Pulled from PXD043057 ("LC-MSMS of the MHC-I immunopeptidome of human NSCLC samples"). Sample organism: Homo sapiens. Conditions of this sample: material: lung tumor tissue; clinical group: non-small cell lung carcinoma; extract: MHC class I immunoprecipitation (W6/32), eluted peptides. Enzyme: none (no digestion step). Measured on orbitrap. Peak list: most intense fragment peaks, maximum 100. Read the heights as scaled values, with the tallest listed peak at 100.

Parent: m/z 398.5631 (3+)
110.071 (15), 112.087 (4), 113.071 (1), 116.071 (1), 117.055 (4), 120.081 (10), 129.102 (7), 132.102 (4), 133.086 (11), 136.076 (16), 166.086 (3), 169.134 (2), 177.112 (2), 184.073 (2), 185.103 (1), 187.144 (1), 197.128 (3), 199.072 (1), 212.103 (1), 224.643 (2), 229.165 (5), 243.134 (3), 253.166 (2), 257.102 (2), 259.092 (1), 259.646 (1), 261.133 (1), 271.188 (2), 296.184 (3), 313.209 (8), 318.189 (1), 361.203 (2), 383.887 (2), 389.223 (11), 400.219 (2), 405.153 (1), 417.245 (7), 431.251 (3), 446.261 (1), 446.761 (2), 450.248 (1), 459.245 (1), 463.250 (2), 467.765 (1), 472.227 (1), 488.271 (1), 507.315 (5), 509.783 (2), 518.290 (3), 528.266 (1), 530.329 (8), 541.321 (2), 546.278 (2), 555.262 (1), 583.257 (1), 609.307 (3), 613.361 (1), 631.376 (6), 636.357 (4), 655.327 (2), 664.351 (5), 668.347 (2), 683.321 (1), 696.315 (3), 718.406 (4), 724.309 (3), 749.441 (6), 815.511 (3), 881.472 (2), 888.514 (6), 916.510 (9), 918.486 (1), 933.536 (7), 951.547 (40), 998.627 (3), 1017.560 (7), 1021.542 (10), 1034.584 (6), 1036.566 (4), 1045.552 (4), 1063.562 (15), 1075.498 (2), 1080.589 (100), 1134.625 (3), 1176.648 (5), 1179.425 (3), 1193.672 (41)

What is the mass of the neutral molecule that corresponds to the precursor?
1192.667 Da, obtained as 3 × (m/z − 1.00728).

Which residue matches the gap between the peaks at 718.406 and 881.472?
The two peaks differ by 163.066; this matches tyrosine (Y), residue mass 163.063.

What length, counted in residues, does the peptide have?
9 amino acid residues.

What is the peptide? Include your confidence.
* RRYSTLREL (99%)

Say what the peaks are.
  132.10 y1
  417.25 y3
  530.33 y4
  631.38 y5
  718.41 y6
  881.47 y7
  313.21 b2
  664.35 b5
  389.22 b6^2
  933.54 b7
  243.13 y2-18
  400.22 y3-17
  613.36 y5-18
  296.18 b2-17
  459.25 b3-17
  546.28 b4-17
  916.51 b7-17
  1045.55 b8-17
  636.36 a5
  1193.67 precursor
  112.09 Imm-R-17
  136.08 Imm-Y